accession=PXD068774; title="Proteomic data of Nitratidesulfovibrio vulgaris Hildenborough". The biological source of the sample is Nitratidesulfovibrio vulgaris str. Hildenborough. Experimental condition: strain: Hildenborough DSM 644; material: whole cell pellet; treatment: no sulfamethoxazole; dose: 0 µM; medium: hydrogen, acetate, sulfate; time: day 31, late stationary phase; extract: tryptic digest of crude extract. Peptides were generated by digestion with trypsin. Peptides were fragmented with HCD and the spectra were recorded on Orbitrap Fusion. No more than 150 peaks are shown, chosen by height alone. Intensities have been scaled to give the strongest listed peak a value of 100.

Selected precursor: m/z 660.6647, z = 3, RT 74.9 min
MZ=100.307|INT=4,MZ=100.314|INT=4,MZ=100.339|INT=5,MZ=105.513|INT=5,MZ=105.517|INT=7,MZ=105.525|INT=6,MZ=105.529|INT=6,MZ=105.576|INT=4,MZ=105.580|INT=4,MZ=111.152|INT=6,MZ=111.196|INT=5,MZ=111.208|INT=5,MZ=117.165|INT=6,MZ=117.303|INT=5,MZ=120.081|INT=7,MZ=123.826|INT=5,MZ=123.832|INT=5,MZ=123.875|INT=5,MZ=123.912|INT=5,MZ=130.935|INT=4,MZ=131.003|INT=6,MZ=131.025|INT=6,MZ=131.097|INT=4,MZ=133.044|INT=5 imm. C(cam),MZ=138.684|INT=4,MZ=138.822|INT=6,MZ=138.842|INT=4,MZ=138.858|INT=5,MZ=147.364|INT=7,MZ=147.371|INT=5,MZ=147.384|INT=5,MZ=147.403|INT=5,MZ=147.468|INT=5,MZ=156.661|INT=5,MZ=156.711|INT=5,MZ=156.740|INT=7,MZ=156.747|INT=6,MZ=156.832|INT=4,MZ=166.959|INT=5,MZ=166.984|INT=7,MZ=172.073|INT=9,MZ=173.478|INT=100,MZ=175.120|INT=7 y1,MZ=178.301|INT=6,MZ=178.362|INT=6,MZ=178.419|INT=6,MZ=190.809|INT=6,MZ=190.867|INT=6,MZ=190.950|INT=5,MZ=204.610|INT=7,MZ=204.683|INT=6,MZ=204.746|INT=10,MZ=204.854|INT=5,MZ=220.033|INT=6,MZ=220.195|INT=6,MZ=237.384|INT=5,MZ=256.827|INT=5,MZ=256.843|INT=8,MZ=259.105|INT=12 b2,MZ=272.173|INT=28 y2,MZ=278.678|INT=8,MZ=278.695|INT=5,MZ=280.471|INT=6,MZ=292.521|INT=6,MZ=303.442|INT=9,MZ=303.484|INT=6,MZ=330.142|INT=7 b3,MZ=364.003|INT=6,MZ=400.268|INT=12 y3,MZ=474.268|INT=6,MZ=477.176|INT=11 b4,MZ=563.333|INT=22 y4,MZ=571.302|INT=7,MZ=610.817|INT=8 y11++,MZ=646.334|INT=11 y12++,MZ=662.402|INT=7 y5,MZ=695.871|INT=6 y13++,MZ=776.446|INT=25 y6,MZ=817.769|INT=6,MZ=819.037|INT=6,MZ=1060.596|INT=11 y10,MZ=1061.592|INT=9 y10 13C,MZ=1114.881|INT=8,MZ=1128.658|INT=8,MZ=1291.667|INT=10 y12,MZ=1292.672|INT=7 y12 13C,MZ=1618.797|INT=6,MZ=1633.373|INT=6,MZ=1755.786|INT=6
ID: [+57.0215]-SNAM[+15.9949]LVAC[+57.0215]GGAVNVYKPR (0.70)